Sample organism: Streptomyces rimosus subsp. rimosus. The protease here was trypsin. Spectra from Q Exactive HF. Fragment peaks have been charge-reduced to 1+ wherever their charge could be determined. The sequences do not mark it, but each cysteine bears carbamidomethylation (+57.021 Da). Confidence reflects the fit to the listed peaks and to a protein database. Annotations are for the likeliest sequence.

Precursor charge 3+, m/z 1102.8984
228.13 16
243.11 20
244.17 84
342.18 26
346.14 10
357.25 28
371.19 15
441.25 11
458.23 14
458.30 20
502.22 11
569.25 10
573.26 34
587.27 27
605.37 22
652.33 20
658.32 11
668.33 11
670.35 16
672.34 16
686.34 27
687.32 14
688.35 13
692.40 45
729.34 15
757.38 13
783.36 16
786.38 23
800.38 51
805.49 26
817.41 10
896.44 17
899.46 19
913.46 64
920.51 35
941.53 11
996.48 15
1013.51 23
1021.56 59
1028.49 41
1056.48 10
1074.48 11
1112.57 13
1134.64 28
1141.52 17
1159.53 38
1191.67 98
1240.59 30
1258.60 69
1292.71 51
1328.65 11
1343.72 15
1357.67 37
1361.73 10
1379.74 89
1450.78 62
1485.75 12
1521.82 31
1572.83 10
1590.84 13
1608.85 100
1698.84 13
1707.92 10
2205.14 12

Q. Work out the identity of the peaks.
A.
| m/z | ion |
|---|---|
| 228.13 | int(NI) |
| 243.11 | int(QN) |
| 244.17 | y2 |
| 342.18 | int(VQN) |
| 346.14 | int(DMV) |
| 357.25 | y3 |
| 371.19 | b4 |
| 441.25 | int(VVQN) |
| 458.23 | b5 |
| 458.30 | y4 |
| 569.25 | b6-H2O |
| 587.27 | b6 |
| 605.37 | y5 |
| 668.33 | b7-H2O |
| 686.34 | b7 |
| 692.40 | y6 |
| 783.36 | b8-NH3 |
| 800.38 | b8 |
| 805.49 | y7 |
| 896.44 | b9-NH3 |
| 913.46 | b9 |
| 920.51 | y8 |
| 1021.56 | y9 |
| 1028.49 | b10 |
| 1134.64 | y10 |
| 1141.52 | b11-H2O |
| 1159.53 | b11 |
| 1191.67 | y11 |
| 1240.59 | b12-H2O |
| 1258.60 | b12 |
| 1292.71 | y12 |
| 1357.67 | b13 |
| 1361.73 | y13-H2O |
| 1379.74 | y13 |
| 1450.78 | y14 |
| 1521.82 | y15 |
| 1590.84 | y16-H2O |
| 1608.85 | y16 |
| 1698.84 | b16 |
| 1707.92 | y17 |

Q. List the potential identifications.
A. AIADSEVNIDMVVQNVSAASTGLTDISFTLPK (0.99)

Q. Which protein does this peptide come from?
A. Aspartokinase (ask1, A0ABY3Z3I3), residues 286 to 317.